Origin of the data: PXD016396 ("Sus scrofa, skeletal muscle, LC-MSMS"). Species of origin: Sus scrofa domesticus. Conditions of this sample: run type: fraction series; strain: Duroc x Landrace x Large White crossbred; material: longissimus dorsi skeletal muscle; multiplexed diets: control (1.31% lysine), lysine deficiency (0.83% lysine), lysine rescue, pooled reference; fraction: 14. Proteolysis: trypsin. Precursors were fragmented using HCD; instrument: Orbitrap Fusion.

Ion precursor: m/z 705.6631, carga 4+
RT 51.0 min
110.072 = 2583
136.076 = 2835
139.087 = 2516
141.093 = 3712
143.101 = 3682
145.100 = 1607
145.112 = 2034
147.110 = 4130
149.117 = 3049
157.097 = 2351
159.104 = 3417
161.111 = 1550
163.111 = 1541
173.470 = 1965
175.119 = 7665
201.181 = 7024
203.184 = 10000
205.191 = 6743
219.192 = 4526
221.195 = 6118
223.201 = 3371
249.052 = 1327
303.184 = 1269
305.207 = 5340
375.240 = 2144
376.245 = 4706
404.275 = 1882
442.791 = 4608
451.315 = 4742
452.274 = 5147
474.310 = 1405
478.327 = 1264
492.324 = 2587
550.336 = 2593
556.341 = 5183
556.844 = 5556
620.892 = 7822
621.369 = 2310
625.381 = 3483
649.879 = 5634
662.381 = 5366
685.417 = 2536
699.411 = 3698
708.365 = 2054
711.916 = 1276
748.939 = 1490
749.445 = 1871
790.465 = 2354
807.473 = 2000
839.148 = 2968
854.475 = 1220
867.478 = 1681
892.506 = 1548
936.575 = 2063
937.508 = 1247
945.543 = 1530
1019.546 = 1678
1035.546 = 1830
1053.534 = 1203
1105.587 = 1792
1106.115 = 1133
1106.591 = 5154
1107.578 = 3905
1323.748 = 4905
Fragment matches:
136.08 Imm-Y
175.12 y1+
442.79 b2++
452.27 b1+
492.32 b3++
550.34 y4+
556.34 y6++
556.84 b4++
621.37 b5++
649.88 b6++
662.38 y8++
699.41 b7++
711.92 y9++
748.94 b8++
749.45 b8++ M+1
854.48 y12++
1323.75 y8+
Top hit: [+304.2054]-FK[+304.2054]VEEGVVPDK[+304.2054]EYVLR - near certain, 99%
Modifications: an iTRAQ 8-plex tag on the N-terminus, an iTRAQ 8-plex tag on K2 and an iTRAQ 8-plex tag on K11
Precursor mass error: -4.5 ppm
Explained intensity: 31%
Backbone bonds with an ion: 11 of 15